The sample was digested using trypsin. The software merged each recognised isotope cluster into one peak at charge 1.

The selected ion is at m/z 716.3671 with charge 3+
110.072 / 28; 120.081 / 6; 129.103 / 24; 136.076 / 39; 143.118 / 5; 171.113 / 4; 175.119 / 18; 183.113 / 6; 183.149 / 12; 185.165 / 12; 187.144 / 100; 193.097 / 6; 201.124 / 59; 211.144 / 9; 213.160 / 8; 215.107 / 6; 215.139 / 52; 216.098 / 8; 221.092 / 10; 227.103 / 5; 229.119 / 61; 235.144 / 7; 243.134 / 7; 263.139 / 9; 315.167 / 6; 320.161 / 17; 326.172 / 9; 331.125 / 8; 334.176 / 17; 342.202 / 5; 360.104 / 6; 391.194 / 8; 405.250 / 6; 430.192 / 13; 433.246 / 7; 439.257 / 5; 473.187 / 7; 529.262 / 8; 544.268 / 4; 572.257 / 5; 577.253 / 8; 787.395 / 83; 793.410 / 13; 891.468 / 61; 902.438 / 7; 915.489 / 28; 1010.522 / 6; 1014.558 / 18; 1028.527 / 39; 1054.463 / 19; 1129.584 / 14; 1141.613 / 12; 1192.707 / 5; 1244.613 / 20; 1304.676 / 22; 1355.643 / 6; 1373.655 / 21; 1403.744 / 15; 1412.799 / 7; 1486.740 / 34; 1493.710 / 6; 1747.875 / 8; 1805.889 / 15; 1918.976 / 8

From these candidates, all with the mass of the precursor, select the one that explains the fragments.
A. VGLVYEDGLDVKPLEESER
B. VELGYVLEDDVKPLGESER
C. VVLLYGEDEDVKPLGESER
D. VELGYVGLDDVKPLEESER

The peptide is VELGYVLEDDVKPLGESER (B).

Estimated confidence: secure
Assignments: 787.395 y7, 229.119 b2, 201.124 a2, 215.139 internal-EL-CO, 136.076 imm. Y, 1486.740 y13, 915.489 y8, 1373.655 y12, 1244.613 y11, 1014.558 y9, 175.119 y1, 320.161 internal-GYV, 334.176 internal-LGY, 1805.889 y16, 1129.584 y10, 793.410 y14++, 183.149 internal-PL-CO, 185.165 internal-VL-CO, 221.092 internal-GY, 211.144 internal-PL, 263.139 internal-YV, 1918.976 y17, 577.253 y5, 391.194 y3, 213.160 internal-VL, 473.187 internal-LEDD, 243.134 internal-EL, 433.246 internal-LGYV, 235.144 internal-YV-CO, 193.097 internal-GY-CO, 1355.643 y12-H2O, 360.104 internal-EDD, 143.118 internal-LG-CO, 342.202 b3, 171.113 internal-LG